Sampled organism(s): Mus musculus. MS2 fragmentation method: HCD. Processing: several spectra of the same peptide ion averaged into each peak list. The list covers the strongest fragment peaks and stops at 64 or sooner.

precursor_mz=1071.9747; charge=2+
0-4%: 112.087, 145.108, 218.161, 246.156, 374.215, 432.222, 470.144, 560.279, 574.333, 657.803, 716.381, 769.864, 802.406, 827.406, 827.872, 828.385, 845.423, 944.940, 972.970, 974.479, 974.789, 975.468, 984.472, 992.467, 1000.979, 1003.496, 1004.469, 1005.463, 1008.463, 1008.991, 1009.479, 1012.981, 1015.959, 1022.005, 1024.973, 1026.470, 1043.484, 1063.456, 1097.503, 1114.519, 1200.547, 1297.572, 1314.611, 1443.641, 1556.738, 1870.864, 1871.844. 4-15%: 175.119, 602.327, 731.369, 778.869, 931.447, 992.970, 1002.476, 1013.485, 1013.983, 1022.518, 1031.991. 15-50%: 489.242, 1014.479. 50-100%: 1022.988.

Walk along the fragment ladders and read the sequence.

Neutral mass 2141.935 Da (precursor m/z 1071.9747, 2+).

From the C-terminus, the y series, with water plus one proton (19.018) as its origin:
y1 175.119: +156.101 = R
y3 432.222: +257.103 = a gap (could be A + W, or E + Q, in either order)
y4 560.279: +128.057 = Q
y5 716.381: +156.102 = R
y6 845.423: +129.042 = E
From the last y ion up to MH+: 1297.52 = a gap that this step does not resolve

b series from the N-terminal end, starting value H+ (1.007):
b1 246.156: +245.149 = T with the terminal +144.10
b2 374.215: +128.059 = Q
b3 489.242: +115.027 = D
b4 602.327: +113.085 = L/I
b5 731.369: +129.042 = E
b6 802.406: +71.037 = A
b7 931.447: +129.041 = E
b8 1002.476: +71.029 = A

Joining the ladders at b 1002.476 and y 845.423: 296.05 = a gap that this step does not resolve

These steps get as far as (itraq4)-TQDLEAEA[296.05]ERQ[257.103]R, leaving the gaps open. I and L are not distinguished.

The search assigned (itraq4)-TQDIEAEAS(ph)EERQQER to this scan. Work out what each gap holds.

- S(ph)E: calculated 296.041, observed 296.05
- QE: calculated 257.101, observed 257.103
The peptide's calculated mass is 2141.935 Da.

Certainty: 0.99
Fragment ions: y1 (175.119), y3 (432.222), y4 (560.279), y5 (716.381), y6 (845.423), b1 (246.156), b2 (374.215), b3 (489.242), b4 (602.327), b5 (731.369), b6 (802.406), b7 (931.447), b8 (1002.476), y6-H2O (827.406), y8-H3PO4 (1043.484), y9-H3PO4 (1114.519), y11-H3PO4 (1314.611), y11-H3PO4++ (657.803), y12-H3PO4 (1443.641), y13-H3PO4 (1556.738), y13-H3PO4++ (778.869), b8-H2O (984.472), b10-H3PO4 (1200.547), b15-H3PO4 (1870.864), a1 (218.161), a4 (574.333), a8 (974.479), precursor-H3PO4++ (1022.988), precursor-NH3++ (1063.456), imm(R-NH3) (112.087), whole tag (145.108), a8 M+1 (975.468), b8 M+1 (1003.496), b15-H3PO4 M+1 (1871.844)